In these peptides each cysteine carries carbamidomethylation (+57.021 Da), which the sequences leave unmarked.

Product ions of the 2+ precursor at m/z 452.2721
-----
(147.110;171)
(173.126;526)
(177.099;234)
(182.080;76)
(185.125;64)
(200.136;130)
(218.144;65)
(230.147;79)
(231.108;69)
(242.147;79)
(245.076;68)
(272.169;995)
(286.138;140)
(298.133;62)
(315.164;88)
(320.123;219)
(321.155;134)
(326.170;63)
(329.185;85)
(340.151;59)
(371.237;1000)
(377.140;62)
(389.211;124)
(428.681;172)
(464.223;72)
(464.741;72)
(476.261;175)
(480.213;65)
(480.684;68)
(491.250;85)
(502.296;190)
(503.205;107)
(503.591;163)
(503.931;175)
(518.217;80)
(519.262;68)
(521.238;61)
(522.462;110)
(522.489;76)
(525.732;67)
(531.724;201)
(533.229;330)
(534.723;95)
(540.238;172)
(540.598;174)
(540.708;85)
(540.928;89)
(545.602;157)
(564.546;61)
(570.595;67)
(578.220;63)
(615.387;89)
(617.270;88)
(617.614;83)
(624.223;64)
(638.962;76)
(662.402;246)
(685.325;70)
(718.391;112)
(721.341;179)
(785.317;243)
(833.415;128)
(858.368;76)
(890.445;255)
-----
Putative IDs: unassigned
Measured neutral mass: 902.530 Da

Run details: Sample from Cuniculiplasma divulgatum. Sample conditions: strain: S5 (JCM 30642T); material: cells; medium: modified DSMZ medium 88. Enzyme used for proteolysis: trypsin.